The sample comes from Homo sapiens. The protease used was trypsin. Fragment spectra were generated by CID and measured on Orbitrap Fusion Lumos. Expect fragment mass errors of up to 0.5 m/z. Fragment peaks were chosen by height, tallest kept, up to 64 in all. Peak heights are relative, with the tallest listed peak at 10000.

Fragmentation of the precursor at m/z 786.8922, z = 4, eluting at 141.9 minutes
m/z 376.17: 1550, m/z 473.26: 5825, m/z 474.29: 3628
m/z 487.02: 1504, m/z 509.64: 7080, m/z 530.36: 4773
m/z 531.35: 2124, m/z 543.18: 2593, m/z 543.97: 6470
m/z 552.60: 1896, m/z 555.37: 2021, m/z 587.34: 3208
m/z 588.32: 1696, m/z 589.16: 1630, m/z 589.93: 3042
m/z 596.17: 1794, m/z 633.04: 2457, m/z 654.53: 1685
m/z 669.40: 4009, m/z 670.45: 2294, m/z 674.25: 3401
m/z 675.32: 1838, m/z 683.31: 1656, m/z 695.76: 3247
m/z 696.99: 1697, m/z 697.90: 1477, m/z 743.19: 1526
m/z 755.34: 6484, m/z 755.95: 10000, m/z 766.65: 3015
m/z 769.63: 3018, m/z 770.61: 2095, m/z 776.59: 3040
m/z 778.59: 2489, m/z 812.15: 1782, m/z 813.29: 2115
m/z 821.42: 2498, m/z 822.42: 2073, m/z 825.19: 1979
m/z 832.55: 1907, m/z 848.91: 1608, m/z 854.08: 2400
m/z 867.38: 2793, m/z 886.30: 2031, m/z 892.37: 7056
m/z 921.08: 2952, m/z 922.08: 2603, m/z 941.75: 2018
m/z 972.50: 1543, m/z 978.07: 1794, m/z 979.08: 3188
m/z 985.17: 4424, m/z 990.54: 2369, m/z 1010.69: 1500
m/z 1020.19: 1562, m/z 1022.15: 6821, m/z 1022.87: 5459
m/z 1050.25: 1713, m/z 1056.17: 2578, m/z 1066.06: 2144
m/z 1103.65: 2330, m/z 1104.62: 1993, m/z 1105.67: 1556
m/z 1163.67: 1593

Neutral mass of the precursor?
3143.540 Da, the result of (m/z minus 1.00728) times 4.

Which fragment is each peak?
376.17	y1
473.26	y2
530.36	y3
587.34	y4
674.25	y5
821.42	y6
892.37	y14++
978.07	y16++
669.40	b4
832.55	b5
990.54	b7
1103.65	b8
972.50	b7-H2O
531.35	y3 13C
670.45	b4 13C
675.32	y5 13C
1104.62	b8 13C

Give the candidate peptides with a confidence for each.
[TMT6plex]-VNLIYGTISDGC[Carbamidomethyl]TEQSC[Carbamidomethyl]PVM[Oxidation]SGGPK[TMT6plex], very strong

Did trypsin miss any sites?
Missed cleavages: none.

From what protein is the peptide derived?
MOB kinase activator 3A (MOB3A, Q96BX8), residues 72 to 96.

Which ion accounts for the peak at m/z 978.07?
m/z 978.07 is y16++: the last 16 residues (DGCTEQSCPVMSGGPK), charge 2+.